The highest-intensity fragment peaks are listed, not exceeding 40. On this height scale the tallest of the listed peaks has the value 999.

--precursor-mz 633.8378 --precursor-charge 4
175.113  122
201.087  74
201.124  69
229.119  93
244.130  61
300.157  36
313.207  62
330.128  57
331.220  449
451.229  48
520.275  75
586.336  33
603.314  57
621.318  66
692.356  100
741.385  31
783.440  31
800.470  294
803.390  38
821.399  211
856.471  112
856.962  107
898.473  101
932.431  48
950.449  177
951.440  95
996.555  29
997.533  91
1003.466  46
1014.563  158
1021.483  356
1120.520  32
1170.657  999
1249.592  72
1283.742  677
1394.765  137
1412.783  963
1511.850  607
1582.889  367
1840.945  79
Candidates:
1. DKYLTAEEAVELGVVDQILDRR (confidence 98%)
PTMs: none
Formula: C110H182N30O38
Calculated mass: 2531.3231 Da
Mass error: -0.4 ppm
Intensity explained: 92%
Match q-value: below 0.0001
Matched peaks: {"y10": 1170.657, "y12": 1412.783, "y11": 1283.742, "y13": 1511.850, "y2": 331.220, "y14": 1582.889, "b9": 1021.483, "y6": 800.470, "b7": 821.399, "b8": 950.449, "y8": 1014.563, "y12-H2O": 1394.765, "y15²⁺": 856.471, "y7-NH3": 898.473, "b6": 692.356, "internal VE": 229.119, "y8-NH3": 997.533, "b4": 520.275, "internal AE": 201.087, "b11": 1249.592, "internal VE-CO": 201.124, "b5": 621.318, "y2-H2O": 313.207, "b2": 244.130, "b5-H2O": 603.314, "internal AEE": 330.128, "b8-H2O": 932.431, "b9-H2O": 1003.466, "b7-H2O": 803.390, "internal EAV": 300.157, "y6-NH3": 783.440, "y8-H2O": 996.555}

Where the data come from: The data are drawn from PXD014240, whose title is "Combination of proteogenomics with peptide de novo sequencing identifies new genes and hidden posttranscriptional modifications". Source organism: Sordaria macrospora. Sample conditions: strain: R19027 (wild type); genotype: wild type; genome: PRJNA391581; material: mycelium; time: 7 days; medium: BMM liquid medium; method: trypsin digestion, pH 8. Enzyme used for proteolysis: trypsin.